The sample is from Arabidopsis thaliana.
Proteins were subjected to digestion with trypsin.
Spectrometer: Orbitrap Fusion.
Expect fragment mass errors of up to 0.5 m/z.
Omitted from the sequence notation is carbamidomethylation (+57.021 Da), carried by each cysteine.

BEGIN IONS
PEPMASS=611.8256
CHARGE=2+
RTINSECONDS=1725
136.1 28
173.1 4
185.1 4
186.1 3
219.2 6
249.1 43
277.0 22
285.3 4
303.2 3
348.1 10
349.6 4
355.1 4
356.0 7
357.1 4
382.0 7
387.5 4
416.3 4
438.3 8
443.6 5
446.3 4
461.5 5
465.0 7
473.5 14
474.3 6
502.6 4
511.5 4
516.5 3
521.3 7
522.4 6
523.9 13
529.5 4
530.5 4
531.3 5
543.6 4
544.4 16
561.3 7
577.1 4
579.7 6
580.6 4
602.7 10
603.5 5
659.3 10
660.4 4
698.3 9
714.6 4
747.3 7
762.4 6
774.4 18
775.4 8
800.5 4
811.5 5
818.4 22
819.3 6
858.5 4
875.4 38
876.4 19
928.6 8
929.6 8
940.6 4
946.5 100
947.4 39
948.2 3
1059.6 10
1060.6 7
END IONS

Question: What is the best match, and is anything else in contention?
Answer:
1. YLATDDQIRK, 99%

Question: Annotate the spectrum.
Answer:
- a2, 249.1
- b2, 277.0
- y2-H2O, 285.3
- y2, 303.2
- b3, 348.1
- y3, 416.3
- y7^2, 438.3
- y4, 544.4
- p-H2O^2, 602.7
- y5, 659.3
- y5 iso1, 660.4
- y6, 774.4
- y6 iso1, 775.4
- y7-NH3, 858.5
- y7, 875.4
- y7 iso1, 876.4
- y8, 946.5
- y8 iso1, 947.4
- y9, 1059.6
- y9 iso1, 1060.6

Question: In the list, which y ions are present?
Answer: y2, y3, y4, y5, y6, y7, y8 and y9.

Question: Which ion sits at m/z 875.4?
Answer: m/z 875.4 is assigned as y7, that is, the last 7 residues (TDDQIRK), charge 1+.

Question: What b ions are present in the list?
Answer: b2 and b3.